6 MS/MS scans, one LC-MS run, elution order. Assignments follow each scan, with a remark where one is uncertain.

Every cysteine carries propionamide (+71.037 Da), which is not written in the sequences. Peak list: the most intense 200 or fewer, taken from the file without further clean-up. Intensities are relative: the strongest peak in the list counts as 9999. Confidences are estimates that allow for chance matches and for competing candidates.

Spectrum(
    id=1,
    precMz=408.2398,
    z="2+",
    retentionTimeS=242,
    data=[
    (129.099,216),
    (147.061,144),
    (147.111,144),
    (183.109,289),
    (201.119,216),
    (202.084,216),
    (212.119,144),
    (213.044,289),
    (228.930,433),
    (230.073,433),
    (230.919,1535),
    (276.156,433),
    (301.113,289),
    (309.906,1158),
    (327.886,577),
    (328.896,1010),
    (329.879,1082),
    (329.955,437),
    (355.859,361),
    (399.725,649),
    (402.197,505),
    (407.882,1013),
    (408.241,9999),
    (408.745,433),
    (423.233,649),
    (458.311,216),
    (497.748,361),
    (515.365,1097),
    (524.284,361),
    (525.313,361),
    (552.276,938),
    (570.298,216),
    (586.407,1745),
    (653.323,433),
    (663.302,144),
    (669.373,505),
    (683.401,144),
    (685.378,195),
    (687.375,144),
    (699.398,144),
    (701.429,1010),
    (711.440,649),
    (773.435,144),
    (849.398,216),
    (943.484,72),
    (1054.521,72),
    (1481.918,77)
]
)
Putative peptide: NDALRVK
Confidence: 75%
Fragment assignments:
408.24 precursor++
586.41 y5
515.37 y4
701.43 y6
399.73 precursor-NH3++
669.37 b6
408.75 precursor++ 13C
230.07 b2
301.11 b3
202.08 a2
570.30 b5
147.11 y1

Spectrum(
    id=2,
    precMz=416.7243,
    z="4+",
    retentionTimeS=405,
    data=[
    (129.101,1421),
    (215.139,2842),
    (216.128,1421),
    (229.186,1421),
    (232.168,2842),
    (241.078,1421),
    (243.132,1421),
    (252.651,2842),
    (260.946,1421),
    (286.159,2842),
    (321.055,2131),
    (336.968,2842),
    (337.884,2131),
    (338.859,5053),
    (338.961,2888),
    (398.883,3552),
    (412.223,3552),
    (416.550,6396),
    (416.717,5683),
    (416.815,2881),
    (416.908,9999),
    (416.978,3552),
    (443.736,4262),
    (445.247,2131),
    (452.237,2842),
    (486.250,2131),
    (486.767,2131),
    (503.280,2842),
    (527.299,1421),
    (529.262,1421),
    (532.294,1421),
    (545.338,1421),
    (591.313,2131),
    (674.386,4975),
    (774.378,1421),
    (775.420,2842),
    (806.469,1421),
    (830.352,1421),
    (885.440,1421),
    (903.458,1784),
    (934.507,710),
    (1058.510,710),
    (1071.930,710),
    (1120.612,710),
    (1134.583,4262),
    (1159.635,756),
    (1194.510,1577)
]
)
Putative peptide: GKQAFTQQTEELKR
Confidence: 50%
Fragment assignments:
674.39 y5
443.74 y7-NH3++
412.22 precursor-H2O++++
775.42 y6
532.29 b5
545.34 y4

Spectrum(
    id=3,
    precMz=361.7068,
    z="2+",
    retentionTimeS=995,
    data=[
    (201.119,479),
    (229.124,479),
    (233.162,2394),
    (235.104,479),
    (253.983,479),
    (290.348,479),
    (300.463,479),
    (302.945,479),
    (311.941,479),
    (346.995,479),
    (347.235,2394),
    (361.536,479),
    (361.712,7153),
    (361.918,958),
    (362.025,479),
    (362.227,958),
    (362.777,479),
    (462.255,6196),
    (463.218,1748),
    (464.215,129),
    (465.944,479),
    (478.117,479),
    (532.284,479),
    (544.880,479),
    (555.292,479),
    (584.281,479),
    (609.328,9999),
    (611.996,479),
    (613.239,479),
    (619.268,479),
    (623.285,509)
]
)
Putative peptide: unidentified

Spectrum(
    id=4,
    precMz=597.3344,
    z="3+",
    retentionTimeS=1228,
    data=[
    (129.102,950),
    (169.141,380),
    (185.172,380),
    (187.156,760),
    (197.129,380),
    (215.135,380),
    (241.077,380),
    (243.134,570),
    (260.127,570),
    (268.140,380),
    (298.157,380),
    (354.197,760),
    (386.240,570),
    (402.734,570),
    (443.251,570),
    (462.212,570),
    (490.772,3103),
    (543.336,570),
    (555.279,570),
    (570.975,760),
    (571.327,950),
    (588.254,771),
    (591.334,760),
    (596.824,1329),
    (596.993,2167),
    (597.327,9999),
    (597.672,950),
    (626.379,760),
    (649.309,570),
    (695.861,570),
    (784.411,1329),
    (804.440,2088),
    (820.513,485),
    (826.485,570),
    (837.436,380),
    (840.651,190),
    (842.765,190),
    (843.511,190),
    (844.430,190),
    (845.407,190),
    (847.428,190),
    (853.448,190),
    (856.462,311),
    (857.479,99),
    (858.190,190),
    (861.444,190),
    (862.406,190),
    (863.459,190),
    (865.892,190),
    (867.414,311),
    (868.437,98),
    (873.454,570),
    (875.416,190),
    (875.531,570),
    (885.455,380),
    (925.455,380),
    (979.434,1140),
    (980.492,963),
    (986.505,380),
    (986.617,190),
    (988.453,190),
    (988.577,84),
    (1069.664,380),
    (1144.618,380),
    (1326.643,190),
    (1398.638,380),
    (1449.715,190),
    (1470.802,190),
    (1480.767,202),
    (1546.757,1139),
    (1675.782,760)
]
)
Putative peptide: unassigned

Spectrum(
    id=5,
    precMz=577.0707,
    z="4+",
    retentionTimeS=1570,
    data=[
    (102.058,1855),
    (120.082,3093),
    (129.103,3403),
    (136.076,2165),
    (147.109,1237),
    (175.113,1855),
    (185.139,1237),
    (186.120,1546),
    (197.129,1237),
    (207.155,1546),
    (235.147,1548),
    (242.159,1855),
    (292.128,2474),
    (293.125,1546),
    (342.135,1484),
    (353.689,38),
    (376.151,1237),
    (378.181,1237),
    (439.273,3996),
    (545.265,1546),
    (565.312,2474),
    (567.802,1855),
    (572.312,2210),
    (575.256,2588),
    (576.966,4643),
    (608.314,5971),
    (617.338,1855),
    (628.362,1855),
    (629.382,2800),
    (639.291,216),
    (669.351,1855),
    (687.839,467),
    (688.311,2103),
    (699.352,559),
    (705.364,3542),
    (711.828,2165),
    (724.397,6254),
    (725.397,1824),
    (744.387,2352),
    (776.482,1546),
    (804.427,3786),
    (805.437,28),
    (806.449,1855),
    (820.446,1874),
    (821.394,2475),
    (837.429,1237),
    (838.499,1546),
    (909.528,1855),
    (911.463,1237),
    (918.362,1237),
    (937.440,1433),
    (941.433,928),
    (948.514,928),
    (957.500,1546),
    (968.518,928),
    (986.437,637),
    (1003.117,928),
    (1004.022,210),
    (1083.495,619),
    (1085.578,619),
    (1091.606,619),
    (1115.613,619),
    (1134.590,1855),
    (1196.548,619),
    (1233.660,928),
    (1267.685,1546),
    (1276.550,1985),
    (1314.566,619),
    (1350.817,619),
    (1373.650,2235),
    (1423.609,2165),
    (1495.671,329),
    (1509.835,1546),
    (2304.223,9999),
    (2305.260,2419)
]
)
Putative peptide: IGKPCLLLYVDAKGETMVKR
Confidence: 40%
Fragment assignments:
136.08 imm. Y
820.45 y7
567.80 y10++
617.34 y11++
1134.59 y10
1509.84 y13
948.51 y8
1233.66 y11
1004.02 y17++

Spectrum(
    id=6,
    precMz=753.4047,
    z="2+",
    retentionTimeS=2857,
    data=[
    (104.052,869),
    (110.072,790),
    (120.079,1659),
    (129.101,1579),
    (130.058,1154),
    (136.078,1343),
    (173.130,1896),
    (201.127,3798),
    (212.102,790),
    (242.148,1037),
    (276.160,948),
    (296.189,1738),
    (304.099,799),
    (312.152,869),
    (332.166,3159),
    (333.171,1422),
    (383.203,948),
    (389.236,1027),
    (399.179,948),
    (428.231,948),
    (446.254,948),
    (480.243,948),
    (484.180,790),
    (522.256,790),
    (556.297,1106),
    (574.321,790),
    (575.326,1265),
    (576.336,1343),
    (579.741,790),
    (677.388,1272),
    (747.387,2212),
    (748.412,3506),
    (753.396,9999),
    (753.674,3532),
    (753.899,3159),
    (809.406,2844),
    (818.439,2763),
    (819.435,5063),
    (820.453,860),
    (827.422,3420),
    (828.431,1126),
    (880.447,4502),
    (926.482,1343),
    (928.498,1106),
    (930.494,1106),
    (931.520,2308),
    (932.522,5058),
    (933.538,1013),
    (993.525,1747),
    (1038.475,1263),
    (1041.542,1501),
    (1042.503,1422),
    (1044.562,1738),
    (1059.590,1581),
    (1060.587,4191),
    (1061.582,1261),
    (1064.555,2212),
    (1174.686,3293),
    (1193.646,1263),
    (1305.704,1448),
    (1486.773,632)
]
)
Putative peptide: unknown

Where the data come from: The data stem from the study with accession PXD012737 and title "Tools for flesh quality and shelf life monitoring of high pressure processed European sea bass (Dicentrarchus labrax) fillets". The sample derives from Dicentrarchus labrax. Experimental condition: run type: pooled QC. Proteins were digested with trypsin. The instrument was TripleTOF 5600.